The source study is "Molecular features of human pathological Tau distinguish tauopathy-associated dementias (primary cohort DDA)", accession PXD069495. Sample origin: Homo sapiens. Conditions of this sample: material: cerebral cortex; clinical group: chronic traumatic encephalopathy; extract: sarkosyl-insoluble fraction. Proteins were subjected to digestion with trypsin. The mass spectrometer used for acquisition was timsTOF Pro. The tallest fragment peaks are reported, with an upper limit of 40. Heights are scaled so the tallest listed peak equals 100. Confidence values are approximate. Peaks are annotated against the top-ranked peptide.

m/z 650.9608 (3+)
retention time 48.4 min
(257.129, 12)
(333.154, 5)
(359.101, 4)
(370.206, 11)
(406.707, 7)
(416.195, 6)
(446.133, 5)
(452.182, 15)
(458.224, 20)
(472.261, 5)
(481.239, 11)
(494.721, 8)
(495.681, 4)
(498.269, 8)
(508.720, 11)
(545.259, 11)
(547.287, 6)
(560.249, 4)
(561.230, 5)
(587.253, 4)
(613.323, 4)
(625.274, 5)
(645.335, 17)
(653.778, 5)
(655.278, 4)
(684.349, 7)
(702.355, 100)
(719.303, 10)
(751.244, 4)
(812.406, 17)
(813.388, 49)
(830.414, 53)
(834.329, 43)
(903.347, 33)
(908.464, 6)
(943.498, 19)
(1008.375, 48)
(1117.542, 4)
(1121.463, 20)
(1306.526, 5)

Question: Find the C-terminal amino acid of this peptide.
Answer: It is histidine (H).

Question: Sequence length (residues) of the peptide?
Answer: The peptide has 16 residues.

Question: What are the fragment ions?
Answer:
ion	m/z
y2	257.129
y3	370.206
y4	498.269
y5	645.335
y6	702.355
y7	830.414
y8	943.498
y8^2	472.261
y9	1117.542
b4	458.224
b5	545.259
b6	719.303
b7	834.329
b8	1008.375
b9	1121.463
b9^2	561.230
b10^2	625.274
b11	1306.526
b11^2	653.778
y4-NH3	481.239
y6-H2O	684.349
y7-H2O	812.406
y7-NH3	813.388
y7-H2O^2	406.707
b8-H2O^2	495.681
internal QGF	333.154
internal C(+71.04)LQ	416.195

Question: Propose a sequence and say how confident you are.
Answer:
- KEAESC(+71.04)DC(+71.04)LQGFQLTH (confidence 99%)

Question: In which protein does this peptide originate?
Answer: Tubulin beta-4A chain (TUBB4A, P04350), residues 122 to 137; it is shared, with other genes numbering 4.

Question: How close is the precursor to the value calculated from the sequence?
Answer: Theoretical m/z 650.9610; mass error -0.3 ppm.

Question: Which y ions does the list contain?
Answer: y2, y3, y4, y5, y6, y7, y8 and y9.

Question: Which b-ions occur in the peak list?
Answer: b4, b5, b6, b7, b8, b9, b10 and b11.